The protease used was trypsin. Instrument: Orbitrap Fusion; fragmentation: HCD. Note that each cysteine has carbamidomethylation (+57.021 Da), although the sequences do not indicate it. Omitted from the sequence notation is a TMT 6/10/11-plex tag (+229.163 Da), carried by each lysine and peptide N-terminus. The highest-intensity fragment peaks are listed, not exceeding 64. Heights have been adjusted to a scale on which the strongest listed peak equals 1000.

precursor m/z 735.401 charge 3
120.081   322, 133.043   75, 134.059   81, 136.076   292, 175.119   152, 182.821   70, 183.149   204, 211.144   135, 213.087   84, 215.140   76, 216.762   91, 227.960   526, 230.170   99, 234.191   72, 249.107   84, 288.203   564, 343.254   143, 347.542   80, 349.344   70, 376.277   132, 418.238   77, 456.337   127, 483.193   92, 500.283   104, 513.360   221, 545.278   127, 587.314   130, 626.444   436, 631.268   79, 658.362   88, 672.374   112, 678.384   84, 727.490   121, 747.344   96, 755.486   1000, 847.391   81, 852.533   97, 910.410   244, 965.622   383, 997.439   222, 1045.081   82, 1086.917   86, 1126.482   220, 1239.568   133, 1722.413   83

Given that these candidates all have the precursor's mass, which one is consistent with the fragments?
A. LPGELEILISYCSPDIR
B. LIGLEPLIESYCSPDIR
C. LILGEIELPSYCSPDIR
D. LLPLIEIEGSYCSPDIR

The answer is B, LIGLEPLIESYCSPDIR. How many b and y ions does each candidate match? 8 for A, 16 for B, 11 for C and 9 for D.

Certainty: near certain, 99%
Ion assignments: y1 = 175.119, y2 = 288.203, y4 = 500.283, y5 = 587.314, y6 = 747.344, y7 = 910.410, y8 = 997.439, y9 = 1126.482, y10 = 1239.568, b1 = 343.254, b2 = 456.337, b3 = 513.360, b4 = 626.444, b5 = 755.486, b6 = 852.533, b7 = 965.622, a5 = 727.490, int. PL-CO = 183.149, int. PL = 211.144, int. PD = 213.087, imm C(cam) = 133.043, imm Y = 136.076, tag ion = 230.170